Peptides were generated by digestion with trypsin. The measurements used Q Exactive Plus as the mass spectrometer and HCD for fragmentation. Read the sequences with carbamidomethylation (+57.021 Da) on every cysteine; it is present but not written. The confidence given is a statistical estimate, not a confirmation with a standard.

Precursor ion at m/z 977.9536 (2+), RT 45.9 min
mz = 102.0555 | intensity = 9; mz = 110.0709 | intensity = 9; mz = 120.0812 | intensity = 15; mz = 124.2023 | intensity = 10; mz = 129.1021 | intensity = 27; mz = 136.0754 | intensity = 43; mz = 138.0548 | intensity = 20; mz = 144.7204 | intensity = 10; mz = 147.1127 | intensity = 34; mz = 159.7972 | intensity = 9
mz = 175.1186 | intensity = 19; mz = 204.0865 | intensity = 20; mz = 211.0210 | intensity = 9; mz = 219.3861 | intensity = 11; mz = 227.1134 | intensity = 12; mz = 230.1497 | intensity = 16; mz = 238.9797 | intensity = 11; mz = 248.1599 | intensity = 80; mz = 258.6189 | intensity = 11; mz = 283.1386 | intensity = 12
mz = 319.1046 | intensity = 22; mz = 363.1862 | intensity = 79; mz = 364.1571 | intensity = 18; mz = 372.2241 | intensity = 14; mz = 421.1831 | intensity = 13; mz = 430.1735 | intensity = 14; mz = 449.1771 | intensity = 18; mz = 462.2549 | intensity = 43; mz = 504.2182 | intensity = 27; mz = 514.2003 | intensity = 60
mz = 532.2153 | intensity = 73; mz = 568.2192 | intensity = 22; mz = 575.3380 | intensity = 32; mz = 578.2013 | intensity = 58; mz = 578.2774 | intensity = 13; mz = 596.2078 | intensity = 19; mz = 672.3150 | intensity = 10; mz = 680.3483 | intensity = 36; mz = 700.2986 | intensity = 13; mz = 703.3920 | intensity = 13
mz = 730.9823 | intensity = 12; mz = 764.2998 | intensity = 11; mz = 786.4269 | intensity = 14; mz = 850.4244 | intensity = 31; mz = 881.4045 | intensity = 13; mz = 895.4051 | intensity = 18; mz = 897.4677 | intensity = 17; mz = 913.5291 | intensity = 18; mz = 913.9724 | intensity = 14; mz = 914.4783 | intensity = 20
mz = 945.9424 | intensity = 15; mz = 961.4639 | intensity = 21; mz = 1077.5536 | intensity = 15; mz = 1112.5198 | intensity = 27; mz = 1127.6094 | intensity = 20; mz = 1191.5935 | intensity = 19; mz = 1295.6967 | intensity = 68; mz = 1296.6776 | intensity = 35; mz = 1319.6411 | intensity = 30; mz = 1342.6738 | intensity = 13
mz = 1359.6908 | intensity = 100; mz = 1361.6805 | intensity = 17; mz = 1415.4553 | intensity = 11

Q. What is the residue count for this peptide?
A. Peptide length = 19 residues.

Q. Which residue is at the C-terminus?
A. Lysine, written K.

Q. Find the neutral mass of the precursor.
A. Using (m/z − 1.00728) × 2, the mass is 1953.893 Da.

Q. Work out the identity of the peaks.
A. y1-H2O 129.1021; imm(Y) 136.0754; y1 147.1127; y2-H2O 230.1497; y2 248.1599; int(PAN) 283.1386; int(GGGM[+15.9949]) 319.1046; y3 363.1862; a6 421.1831; int(M[+15.9949]PAN) 430.1735; b6 449.1771; y4 462.2549; b7-CH4SO 532.2153; a7 568.2192; y5 575.3380; b7-H2O 578.2013; b7 596.2078; y12++ 680.3483; b9-CH4SO 700.2986; y6 703.3920; b9 764.2998; y7 850.4244; y8-NH3 961.4639; y9 1077.5536; y10-CH4SO 1127.6094; y10 1191.5935; y12-CH4SO 1295.6967; y12-NH3 1342.6738; y12 1359.6908

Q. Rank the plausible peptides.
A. GGYGGGM[+15.9949]PANVQM[+15.9949]QLVDTK
Est. probability: 99%